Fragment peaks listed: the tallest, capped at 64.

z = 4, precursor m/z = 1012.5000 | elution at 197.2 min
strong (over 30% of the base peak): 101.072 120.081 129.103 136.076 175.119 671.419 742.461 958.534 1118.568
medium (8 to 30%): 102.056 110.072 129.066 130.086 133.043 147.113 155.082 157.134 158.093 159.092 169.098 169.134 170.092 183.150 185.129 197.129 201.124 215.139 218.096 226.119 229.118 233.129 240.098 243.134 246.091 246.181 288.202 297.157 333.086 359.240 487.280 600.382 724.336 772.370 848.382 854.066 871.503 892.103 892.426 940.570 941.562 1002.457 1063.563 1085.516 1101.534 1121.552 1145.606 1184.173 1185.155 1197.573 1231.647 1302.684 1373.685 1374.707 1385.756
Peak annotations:
| m/z | ion |
|---|---|
| 175.119 | y1 +R |
| 288.202 | y2 +I |
| 359.240 | y3 +A |
| 600.382 | y5 +LQ |
| 671.419 | y6 +A |
| 742.461 | y7 +A |
| 871.503 | y8 +E |
| 958.534 | y9 +S |
| 1118.568 | y10 +C[Carbamidomethyl] |
| 1231.647 | y11 +L |
| 1302.684 | y12 +A |
| 246.091 | b2 +NM |
| 1002.457 | b9 |
| 854.066 | b24(3+) |
| 158.093 | y1-NH3 |
| 1101.534 | y10-NH3 |
| 218.096 | a2 |
| 129.066 | int. GA |
| 157.134 | int. LA-CO |
| 185.129 | int. LA |
| 201.124 | int. DL-CO |
| 215.139 | int. LE-CO |
| 229.118 | int. DL |
| 243.134 | int. LE |
| 101.072 | Q immonium |
| 102.056 | E immonium |
| 110.072 | H immonium |
| 133.043 | C(cam) immonium |
Interpretation: NMKLADDVDLEQVANETHGHVGADLAALC[Carbamidomethyl]SEAALQAIR isolated at M+1
ID confidence: probable
Not ruled out: none
Modifications: carbamidomethylation on C29; Theoretical neutral mass: 4044.9633 Da; Matched intensity: 51%; Species: Homo sapiens; Observed mass: 4045.971 Da (M+1 peak); Stretches of unproven order: N1-M2, K3-D9, L10-D24, L25-A26, L34-Q35

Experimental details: Sample from Homo sapiens. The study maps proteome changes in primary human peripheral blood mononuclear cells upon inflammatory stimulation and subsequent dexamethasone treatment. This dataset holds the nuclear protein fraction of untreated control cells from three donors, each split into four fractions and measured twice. Digestion protease: trypsin. Tandem mass spectra were obtained by HCD.